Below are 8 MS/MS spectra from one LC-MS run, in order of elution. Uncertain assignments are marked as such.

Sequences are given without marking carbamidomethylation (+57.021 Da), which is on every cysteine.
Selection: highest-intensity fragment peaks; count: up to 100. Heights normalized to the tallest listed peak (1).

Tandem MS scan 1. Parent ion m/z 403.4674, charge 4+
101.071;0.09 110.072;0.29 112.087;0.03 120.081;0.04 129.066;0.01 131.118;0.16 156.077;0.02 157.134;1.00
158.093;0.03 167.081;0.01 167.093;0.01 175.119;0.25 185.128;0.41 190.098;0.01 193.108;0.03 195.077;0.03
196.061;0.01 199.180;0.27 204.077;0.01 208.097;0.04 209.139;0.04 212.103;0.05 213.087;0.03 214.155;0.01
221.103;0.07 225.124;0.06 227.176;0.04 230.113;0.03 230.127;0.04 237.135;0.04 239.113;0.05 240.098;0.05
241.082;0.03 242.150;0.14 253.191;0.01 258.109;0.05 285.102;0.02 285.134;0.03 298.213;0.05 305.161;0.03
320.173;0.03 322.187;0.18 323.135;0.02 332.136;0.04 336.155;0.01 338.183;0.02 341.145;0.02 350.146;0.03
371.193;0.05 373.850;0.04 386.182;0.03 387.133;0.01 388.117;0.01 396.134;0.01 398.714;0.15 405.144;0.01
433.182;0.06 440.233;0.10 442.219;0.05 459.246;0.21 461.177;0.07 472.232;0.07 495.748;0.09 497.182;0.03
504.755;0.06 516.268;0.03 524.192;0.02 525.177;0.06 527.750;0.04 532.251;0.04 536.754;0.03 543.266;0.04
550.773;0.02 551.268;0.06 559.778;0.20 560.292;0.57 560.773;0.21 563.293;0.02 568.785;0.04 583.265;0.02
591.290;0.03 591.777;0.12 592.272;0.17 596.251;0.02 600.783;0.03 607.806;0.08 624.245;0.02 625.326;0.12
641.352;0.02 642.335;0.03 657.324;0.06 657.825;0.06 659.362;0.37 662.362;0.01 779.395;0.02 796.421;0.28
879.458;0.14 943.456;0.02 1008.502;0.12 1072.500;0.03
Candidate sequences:
  IALLQEM(ox)HVTHFR (0.99)
Share of listed intensity explained: 78%; From protein: Klotho (KL, Q9UEF7); Protein's organism: Homo sapiens
Annotation: immonium Q = 101.071, immonium H = 110.072, immonium R-NH3 = 112.087, immonium F = 120.081, a2+ = 157.134, y1-NH3+ = 158.093, y1+ = 175.119, b2+ = 185.128, int. LL-CO = 199.180, int. HV-CO = 209.139, int. LQ-CO = 214.155, int. TH-H2O = 221.103, int. LL = 227.176, int. QE-CO = 230.113, y3++ = 230.127, int. HV = 237.135, int. TH = 239.113, int. QE-H2O = 240.098, int. LQ = 242.150, int. QE = 258.109, int. M(ox)H = 285.102, int. HF = 285.134, b3+ = 298.213, y2-NH3+ = 305.161, int. HVT-H2O = 320.173, y2+ = 322.187, int. HVT = 338.183, int. LQE = 371.193, int. THF = 386.182, int. QEM(ox)-H2O = 387.133, y6++ = 398.714, int. QEM(ox) = 405.144, y7-CH4SO++ = 440.233, y3-NH3+ = 442.219, y3+ = 459.246, y7++ = 472.232, y8-CH4SO++ = 504.755, y8-H2O++ = 527.750, y8++ = 536.754, y4-NH3+ = 543.266, y4+ = 560.292, y9-CH4SO++ = 568.785, y9-H2O++ = 591.777, y9-NH3++ = 592.272, y9++ = 600.783, y10-CH4SO++ = 625.326, y5-H2O+ = 641.352, y5-NH3+ = 642.335, y10++ = 657.324, y10++ isotope = 657.825, y5+ = 659.362, y6-NH3+ = 779.395, y6+ = 796.421, y7-CH4SO+ = 879.458, y7+ = 943.456, y8-CH4SO+ = 1008.502, y8+ = 1072.500

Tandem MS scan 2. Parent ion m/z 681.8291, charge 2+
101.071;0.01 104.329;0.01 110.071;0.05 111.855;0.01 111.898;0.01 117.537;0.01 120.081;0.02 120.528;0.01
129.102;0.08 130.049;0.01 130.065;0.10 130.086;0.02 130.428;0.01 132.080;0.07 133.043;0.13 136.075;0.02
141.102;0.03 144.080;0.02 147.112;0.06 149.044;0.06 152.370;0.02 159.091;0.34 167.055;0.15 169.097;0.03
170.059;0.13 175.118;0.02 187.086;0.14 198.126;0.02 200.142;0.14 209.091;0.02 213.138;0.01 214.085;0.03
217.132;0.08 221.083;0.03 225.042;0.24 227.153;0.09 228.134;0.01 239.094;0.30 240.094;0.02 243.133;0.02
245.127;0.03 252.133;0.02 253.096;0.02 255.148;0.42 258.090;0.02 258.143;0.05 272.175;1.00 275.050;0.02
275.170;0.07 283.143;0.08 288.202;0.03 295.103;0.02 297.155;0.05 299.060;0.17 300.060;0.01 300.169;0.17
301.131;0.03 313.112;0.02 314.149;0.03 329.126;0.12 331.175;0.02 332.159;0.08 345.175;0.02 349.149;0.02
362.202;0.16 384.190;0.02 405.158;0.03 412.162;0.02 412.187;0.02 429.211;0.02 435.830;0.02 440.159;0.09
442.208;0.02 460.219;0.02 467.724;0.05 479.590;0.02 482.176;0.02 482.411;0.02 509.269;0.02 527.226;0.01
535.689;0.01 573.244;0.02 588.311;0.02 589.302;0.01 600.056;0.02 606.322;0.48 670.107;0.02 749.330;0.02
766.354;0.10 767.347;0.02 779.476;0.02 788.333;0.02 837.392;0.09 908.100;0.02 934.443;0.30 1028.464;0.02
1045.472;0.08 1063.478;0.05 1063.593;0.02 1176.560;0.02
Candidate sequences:
  WIEPACPFSQK (0.99)
Share of listed intensity explained: 56%; From protein: Klotho (KL, Q9UEF7); Protein's organism: Homo sapiens
Annotation: immonium Q = 101.071, immonium F = 120.081, y1-H2O+ = 129.102, y1-NH3+ = 130.086, immonium C(cam) = 133.043, int. PA-CO = 141.102, y1+ = 147.112, immonium W = 159.091, int. PA = 169.097, int. PF-CO = 217.132, int. IE = 243.133, int. PF = 245.127, int. CP = 258.090, y2-NH3+ = 258.143, a2+ = 272.175, y2+ = 275.170, b2+ = 300.169, int. PFS-H2O = 314.149, int. PAC = 329.126, int. PFS = 332.159, y3-NH3+ = 345.175, y3+ = 362.202, int. CPF = 405.158, b3+ = 429.211, int. PFSQ = 460.219, y8++ = 467.724, y4+ = 509.269, int. PACPF = 573.244, y5-H2O+ = 588.311, y5+ = 606.322, y6-NH3+ = 749.330, y6+ = 766.354, y7+ = 837.392, y8+ = 934.443, y9-H2O+ = 1045.472, y9+ = 1063.478, y10+ = 1176.560

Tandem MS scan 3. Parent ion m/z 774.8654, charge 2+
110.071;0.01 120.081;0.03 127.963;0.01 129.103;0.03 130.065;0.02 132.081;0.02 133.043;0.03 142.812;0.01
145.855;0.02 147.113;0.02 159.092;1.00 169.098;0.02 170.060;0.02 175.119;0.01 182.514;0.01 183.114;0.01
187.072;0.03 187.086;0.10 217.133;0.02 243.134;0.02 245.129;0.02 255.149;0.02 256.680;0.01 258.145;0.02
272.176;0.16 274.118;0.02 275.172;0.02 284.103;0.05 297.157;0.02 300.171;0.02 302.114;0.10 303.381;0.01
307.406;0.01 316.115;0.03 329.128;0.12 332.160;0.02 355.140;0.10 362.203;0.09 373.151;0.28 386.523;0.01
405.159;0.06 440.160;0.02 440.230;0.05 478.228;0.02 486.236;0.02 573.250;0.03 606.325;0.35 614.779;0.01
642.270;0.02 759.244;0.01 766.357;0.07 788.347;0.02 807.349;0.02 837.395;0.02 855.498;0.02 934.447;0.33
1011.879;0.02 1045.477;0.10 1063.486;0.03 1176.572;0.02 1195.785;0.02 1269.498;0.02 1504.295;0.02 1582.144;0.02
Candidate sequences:
  ADWIEPACPFSQK (0.90)
Share of listed intensity explained: 82%; From protein: Klotho (KL, Q9UEF7); Protein's organism: Homo sapiens
Annotation: immonium F = 120.081, y1-H2O+ = 129.103, immonium C(cam) = 133.043, y1+ = 147.113, immonium W = 159.092, int. PA = 169.098, b2+ = 187.072, int. PF-CO = 217.133, int. IE = 243.134, int. PF = 245.129, y2-NH3+ = 258.145, int. WI-CO = 272.176, int. DW-CO = 274.118, y2+ = 275.172, int. WI = 300.171, int. DW = 302.114, int. PAC = 329.128, int. PFS = 332.160, b3-H2O+ = 355.140, y3+ = 362.203, b3+ = 373.151, int. CPF = 405.159, b4+ = 486.236, int. PACPF = 573.250, y5+ = 606.325, y6+ = 766.357, y7+ = 837.395, y8+ = 934.447, y9-H2O+ = 1045.477, y9+ = 1063.486, y10+ = 1176.572

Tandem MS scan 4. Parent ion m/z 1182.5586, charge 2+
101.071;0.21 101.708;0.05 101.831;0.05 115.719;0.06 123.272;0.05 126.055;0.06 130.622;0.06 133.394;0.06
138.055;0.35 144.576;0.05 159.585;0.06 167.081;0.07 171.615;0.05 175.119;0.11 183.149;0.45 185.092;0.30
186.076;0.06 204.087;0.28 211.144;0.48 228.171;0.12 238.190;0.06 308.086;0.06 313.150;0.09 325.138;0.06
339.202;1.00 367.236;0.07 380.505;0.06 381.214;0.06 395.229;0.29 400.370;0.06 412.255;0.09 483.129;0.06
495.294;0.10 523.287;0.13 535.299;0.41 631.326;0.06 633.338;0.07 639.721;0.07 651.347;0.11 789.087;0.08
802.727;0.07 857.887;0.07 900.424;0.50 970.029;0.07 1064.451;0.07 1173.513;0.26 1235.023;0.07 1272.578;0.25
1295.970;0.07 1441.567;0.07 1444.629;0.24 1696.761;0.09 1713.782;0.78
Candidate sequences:
  GAPSPLQPATGDVASDSYN(deam)NVFR (0.85)
Share of listed intensity explained: 54%; From protein: Klotho (KL, Q9UEF7); Protein's organism: Homo sapiens
Annotation: a2+ = 101.071, y1+ = 175.119, b4+ = 313.150, int. PLQ = 339.202, int. PSPL = 395.229, a6+ = 495.294, b6+ = 523.287, y4+ = 535.299, b7-H2O+ = 633.338, b7+ = 651.347, y7+ = 900.424, y10+ = 1173.513, y11+ = 1272.578, y13+ = 1444.629, b18-H2O+ = 1696.761, y16+ = 1713.782

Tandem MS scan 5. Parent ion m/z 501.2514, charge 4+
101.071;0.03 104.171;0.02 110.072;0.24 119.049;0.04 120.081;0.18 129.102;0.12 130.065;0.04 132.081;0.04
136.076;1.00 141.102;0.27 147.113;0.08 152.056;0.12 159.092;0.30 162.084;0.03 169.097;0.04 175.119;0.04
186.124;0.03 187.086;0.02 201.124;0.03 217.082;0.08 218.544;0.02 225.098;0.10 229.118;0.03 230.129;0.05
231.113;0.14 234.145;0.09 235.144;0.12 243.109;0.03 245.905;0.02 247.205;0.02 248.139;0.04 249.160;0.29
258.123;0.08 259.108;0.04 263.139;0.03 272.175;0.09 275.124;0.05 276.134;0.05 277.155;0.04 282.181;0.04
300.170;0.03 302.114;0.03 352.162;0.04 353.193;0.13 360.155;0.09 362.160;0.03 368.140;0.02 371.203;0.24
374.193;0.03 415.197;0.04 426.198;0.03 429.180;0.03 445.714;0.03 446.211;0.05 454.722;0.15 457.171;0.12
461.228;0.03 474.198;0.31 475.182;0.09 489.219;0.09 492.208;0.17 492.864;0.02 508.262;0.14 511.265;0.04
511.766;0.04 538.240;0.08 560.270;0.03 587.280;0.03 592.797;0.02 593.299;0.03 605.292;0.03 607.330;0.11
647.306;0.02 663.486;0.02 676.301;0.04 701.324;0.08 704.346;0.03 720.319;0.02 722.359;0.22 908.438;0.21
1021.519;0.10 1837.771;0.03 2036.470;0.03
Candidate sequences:
  QFTDLNVYLWDVHHSK (0.99)
Share of listed intensity explained: 80%; From protein: Klotho (KL, Q9UEF7); Protein's organism: Homo sapiens
Annotation: a1+ = 101.071, immonium H = 110.072, immonium F = 120.081, y1-H2O+ = 129.102, immonium Y = 136.076, y1+ = 147.113, immonium W = 159.092, int. DL-CO = 201.124, int. TD = 217.082, int. HS = 225.098, int. DL = 229.118, y2+ = 234.145, int. VY-CO = 235.144, a2+ = 248.139, int. YL-CO = 249.160, b2-H2O+ = 258.123, b2-NH3+ = 259.108, int. VY = 263.139, int. LW-CO = 272.175, int. HH = 275.124, b2+ = 276.134, int. YL = 277.155, int. LW = 300.170, int. WD = 302.114, int. DVH = 352.162, y3-H2O+ = 353.193, b3-NH3+ = 360.155, int. HHS = 362.160, y3+ = 371.203, int. VHH = 374.193, int. LWD = 415.197, y7-H2O++ = 445.714, y7-NH3++ = 446.211, y7++ = 454.722, int. VHHS = 461.228, b4-H2O+ = 474.198, b4-NH3+ = 475.182, int. DVHH = 489.219, b4+ = 492.208, y4+ = 508.262, y8++ = 511.265, y8++ isotope = 511.766, int. WDVH = 538.240, b5-H2O+ = 587.280, y9++ = 592.797, y9++ isotope = 593.299, b5+ = 605.292, y5+ = 607.330, b6-H2O+ = 701.324, y6-H2O+ = 704.346, y6+ = 722.359, y7+ = 908.438, y8+ = 1021.519

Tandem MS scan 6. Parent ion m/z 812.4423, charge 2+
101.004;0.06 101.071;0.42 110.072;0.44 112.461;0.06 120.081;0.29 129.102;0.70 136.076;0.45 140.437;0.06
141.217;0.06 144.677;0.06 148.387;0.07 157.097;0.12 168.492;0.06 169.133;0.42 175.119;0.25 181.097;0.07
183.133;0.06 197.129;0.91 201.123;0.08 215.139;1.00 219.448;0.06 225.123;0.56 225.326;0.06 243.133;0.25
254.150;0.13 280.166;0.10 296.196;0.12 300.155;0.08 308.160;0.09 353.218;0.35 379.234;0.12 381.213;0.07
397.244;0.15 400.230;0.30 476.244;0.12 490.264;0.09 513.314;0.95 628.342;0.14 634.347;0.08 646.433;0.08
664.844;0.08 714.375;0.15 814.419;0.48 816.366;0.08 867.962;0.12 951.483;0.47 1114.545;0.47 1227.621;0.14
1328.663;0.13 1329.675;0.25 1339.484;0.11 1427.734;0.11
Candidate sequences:
  PVVTLYHWDLPQR (0.90)
Share of listed intensity explained: 65%; From protein: Klotho (KL, Q9UEF7); Protein's organism: Homo sapiens
Annotation: immonium Q = 101.071, immonium H = 110.072, immonium Y = 136.076, a2+ = 169.133, y1+ = 175.119, b2+ = 197.129, int. VT = 201.123, int. TL = 215.139, b3+ = 296.196, b4-H2O+ = 379.234, b4+ = 397.244, y3+ = 400.230, y7++ = 476.244, y4+ = 513.314, y5+ = 628.342, y10++ = 664.844, y11++ = 714.375, y6+ = 814.419, y7+ = 951.483, y8+ = 1114.545, y9+ = 1227.621, y10+ = 1328.663, y11+ = 1427.734

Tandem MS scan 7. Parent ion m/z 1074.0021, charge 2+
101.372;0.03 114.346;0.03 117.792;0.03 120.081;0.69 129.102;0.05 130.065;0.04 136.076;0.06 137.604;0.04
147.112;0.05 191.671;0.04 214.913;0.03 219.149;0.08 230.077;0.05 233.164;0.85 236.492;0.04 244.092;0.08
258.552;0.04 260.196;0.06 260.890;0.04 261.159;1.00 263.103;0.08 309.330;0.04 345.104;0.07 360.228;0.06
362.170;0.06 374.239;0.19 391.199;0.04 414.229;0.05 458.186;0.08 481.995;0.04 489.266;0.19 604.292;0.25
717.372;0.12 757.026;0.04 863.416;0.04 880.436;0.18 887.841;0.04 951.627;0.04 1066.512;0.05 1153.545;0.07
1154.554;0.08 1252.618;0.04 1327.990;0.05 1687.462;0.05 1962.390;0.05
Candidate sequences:
  FLVFN(deam)ENESWYLDDNIK (0.55)
  FLVFNEN(deam)ESWYLDDNIK (0.40)
From protein: Ferroxidase HEPHL1 (HEPHL1, Q6MZM0); Protein's organism: Homo sapiens
Annotation, assuming the first: immonium F = 120.081, y1-H2O+ = 129.102, immonium Y = 136.076, y1+ = 147.112, int. DN = 230.077, a2+ = 233.164, int. EN = 244.092, y2+ = 260.196, b2+ = 261.159, int. FN(deam) = 263.103, int. DDN = 345.104, b3+ = 360.228, int. VFN(deam) = 362.170, y3+ = 374.239, int. LDDN = 458.186, y4+ = 489.266, y5+ = 604.292, y6+ = 717.372, y7-NH3+ = 863.416, y7+ = 880.436, y8+ = 1066.512, y9+ = 1153.545, y9+ isotope = 1154.554

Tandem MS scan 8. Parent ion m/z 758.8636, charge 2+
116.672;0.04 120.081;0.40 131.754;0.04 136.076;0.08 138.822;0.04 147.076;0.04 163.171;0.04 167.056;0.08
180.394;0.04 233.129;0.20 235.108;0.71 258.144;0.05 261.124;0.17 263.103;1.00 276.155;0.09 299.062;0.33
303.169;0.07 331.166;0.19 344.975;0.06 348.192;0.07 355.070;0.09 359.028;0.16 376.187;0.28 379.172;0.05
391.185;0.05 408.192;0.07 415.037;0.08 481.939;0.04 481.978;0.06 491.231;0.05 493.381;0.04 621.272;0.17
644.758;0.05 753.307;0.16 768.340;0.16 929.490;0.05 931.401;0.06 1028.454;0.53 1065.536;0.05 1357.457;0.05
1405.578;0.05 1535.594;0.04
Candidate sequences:
  N(deam)FLLPYFTEDEK (0.99)
Share of listed intensity explained: 70%; From protein: Klotho (KL, Q9UEF7); Protein's organism: Homo sapiens
Annotation: immonium F = 120.081, immonium Y = 136.076, int. PY-CO = 233.129, a2+ = 235.108, y2-H2O+ = 258.144, int. PY = 261.124, b2+ = 263.103, y2+ = 276.155, a3+ = 348.192, b3+ = 376.187, y3+ = 391.185, int. PYF = 408.192, y5+ = 621.272, int. PYFTED = 753.307, y6+ = 768.340, y7+ = 931.401, y8+ = 1028.454

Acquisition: Sampled organism(s): Homo sapiens. Study of full-length transmembrane alpha-Klotho expression across human tissues and primary cells, using antibody methods plus targeted PRM mass spectrometry. Gel bands of 75-150 kDa were digested and analysed to detect full-length isoform-specific peptides. Recombinant human alpha-Klotho served as reference control. Tissue/cell lysates in RIPA, 50 ug run on SDS-PAGE, 75-150 kDa band excised, in-gel trypsin digestion without alkylation, nanoLC Dionex Ultimate 3000 with Q Exactive PRM. Recorded for this sample: method: PRM, Q Exactive, gel band 75-150 kDa; material: recombinant human full-length alpha-Klotho protein (control). Fragmentation mode: HCD.